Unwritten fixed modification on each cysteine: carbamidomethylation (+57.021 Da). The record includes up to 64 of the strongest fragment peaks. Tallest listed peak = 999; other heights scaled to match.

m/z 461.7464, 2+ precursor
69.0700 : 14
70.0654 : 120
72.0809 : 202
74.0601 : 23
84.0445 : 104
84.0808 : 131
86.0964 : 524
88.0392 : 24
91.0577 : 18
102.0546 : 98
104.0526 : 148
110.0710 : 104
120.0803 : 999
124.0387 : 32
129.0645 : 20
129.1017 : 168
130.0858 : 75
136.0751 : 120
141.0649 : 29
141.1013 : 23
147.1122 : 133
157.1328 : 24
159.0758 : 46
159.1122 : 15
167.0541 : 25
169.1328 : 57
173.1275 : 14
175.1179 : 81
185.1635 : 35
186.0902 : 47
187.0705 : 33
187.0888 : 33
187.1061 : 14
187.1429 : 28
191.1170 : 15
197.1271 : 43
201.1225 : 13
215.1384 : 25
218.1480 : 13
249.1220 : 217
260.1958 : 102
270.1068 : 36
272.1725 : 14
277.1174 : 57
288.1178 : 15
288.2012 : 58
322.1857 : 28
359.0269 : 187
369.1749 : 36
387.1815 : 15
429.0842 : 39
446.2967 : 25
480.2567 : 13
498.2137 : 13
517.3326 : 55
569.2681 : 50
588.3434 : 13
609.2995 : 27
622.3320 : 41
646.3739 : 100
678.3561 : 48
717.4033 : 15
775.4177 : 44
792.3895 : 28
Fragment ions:
- y1, 147.1122
- y2, 260.1958
- y4, 446.2967
- y5, 517.3326
- y6, 646.3739
- y7, 775.4177
- b2, 277.1174
- y1-H2O, 129.1017
- y1-NH3, 130.0858
- y4-NH3++, 215.1384
- a2, 249.1220
- internal AS-H2O, 141.0649
- internal AS, 159.0758
- internal SV-CO, 159.1122
- internal SV, 187.1061
- internal EAS-H2O, 270.1068
- internal EAS, 288.1178
- immonium V, 72.0809
- immonium E-H2O, 84.0445
- immonium K-NH3, 84.0808
- immonium L/I, 86.0964
- immonium E, 102.0546
- immonium F, 120.0803
Peptide call: FEEASVLK (99%)
Chemical formula: C42H67N9O14; Explained intensity: 65%; Bond coverage: 6 of 7; From protein: RALBP1 (MEDL_24295, A0A8S3RU12); Protein positions: 932-939; Precursor neutral mass: 921.478 Da

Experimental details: Source organism: Mytilus edulis. Recorded for this sample: material: digestive gland mitochondria; extract: phosphoprotein enrichment; treatment: normoxic control. enzyme=trypsin. Instrument | Q Exactive.